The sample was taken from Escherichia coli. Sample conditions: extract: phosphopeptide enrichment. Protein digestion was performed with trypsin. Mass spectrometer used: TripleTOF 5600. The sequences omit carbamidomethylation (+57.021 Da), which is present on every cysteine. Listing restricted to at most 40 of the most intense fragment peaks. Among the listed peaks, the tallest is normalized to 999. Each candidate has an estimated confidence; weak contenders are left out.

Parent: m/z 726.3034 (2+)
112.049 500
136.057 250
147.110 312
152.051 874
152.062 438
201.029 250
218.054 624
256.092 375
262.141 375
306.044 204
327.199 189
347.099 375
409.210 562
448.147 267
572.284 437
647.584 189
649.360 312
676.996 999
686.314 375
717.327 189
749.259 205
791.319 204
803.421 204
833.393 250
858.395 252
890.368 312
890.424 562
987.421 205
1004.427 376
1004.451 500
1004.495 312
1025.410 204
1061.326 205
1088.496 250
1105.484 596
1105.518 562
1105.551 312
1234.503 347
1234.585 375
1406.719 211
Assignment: GCETNGFNYFDK - very strong, 99%
Modifications: only the fixed ones; Molecular formula: C63H86N16O22S; Calculated monoisotopic mass: 1450.5823 Da; Mass error: +6.8 ppm; Explained intensity: 28%; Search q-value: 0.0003; Source protein: Bifunctional polyhydroxybutyrate synthase / ABC transporter periplasmic binding protein (ydcS, P76108); Neutral mass: 1450.592 Da
What each peak is: 147.110 -> y1 | 262.141 -> y2 | 347.099 -> b3 | 409.210 -> y3 | 448.147 -> b4 | 686.314 -> y5 | 749.259 -> b7-NH3 | 833.393 -> y6 | 987.421 -> y8-NH3 | 1004.451 -> y8 | 1105.484 -> y9